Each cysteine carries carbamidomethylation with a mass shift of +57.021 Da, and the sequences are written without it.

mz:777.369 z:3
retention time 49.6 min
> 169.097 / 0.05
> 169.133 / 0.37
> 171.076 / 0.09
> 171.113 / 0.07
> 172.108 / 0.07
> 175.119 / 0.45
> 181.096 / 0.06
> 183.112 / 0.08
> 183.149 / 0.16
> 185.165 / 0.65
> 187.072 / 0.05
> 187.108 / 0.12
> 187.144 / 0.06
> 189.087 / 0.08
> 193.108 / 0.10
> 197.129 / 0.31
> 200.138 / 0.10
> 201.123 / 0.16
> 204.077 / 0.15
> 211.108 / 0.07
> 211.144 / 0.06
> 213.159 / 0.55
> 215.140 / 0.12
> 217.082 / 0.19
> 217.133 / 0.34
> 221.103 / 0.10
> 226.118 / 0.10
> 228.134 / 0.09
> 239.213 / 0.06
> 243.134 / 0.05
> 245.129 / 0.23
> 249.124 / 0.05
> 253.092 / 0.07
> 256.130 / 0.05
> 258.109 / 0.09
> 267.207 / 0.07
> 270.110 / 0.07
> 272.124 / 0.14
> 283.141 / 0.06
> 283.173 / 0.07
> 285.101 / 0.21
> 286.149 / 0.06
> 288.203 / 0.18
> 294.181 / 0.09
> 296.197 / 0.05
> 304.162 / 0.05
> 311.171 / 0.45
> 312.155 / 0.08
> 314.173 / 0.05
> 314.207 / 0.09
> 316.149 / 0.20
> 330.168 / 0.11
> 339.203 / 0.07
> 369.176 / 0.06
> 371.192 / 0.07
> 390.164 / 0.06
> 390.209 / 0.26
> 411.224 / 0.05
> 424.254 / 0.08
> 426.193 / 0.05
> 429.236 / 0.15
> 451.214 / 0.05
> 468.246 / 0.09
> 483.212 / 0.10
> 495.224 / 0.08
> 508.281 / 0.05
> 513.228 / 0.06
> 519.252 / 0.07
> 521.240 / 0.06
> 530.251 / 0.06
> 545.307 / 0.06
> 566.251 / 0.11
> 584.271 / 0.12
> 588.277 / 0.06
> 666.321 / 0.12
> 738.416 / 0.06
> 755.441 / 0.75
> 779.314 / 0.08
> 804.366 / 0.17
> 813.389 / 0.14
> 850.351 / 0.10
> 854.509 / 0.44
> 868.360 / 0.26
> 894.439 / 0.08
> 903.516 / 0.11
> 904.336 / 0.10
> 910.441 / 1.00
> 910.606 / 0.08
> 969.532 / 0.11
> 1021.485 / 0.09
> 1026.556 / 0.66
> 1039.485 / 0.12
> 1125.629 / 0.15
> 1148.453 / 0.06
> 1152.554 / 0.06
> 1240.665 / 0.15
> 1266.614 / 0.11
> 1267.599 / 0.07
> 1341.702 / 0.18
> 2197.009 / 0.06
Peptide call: HM(+15.99)PPSSGSAPVNLEPFFESAGR - 0.98
Elemental formula: C102H152N28O33S | Precursor neutral mass: 2329.085 Da | Cleavage: one end was not made by the enzyme | Order not fixed by the main ion series: H1-M2, P3-A9, N12-L13, S19-G21
Identified fragments: y1 = 175.119; b2-CH4SO = 221.103; int SAP = 256.130; int PSS = 272.124; b2 = 285.101; y3-NH3 = 286.149; int PVN = 311.171; int PPSS = 369.176; b8-H2O 2+ = 390.164; y4 = 390.209; int PVNL = 424.254; b10 2+ = 483.212; int PPSSGS = 513.228; y5 = 519.252; int EPFF = 521.240; y6 = 666.321; b8-H2O = 779.314; b9-CH4SO = 804.366; y7 = 813.389; b9-H2O = 850.351; b9 = 868.360; y8 = 910.441; y9 = 1039.485; y11 = 1266.614

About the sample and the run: The proteins were cleaved with trypsin. Precursors were fragmented using HCD.